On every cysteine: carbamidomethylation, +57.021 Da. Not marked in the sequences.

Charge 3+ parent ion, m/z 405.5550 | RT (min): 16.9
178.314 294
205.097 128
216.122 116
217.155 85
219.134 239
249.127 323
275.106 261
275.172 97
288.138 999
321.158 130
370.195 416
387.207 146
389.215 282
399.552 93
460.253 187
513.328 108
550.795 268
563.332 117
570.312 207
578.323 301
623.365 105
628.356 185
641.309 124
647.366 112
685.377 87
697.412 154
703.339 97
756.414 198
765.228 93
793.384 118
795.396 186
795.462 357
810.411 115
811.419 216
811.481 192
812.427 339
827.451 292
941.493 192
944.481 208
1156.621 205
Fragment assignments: z4 513.328; z5 +D 628.356; z6 +G 685.377; z7 +A 756.414; z8 +A 827.451; z9 +N 941.493; c2 +EK 275.172; c3 +N 389.215; c4 +A 460.253; c7 +AGD 703.339; c9 +LQ 944.481; c10^2 +R 550.795; p-H2O^3 399.552
ID: EKNAAGDLQRL
Certainty: high
PTMs: none
Theoretical neutral mass: 1213.6415 Da
Precursor mass error: +1.4 ppm
Bonds covered: 8 of 10
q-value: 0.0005
From protein: IgGFc-binding protein (FCGBP, Q9Y6R7)
Precursor neutral mass: 1213.643 Da

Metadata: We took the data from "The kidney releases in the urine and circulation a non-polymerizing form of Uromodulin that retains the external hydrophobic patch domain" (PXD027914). The biological source of the sample is Homo sapiens. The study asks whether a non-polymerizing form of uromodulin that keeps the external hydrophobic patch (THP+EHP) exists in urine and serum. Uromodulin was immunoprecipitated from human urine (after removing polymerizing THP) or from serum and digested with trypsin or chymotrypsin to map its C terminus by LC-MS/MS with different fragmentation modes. The proteins had been digested by chymotrypsin. These are EThcD spectra.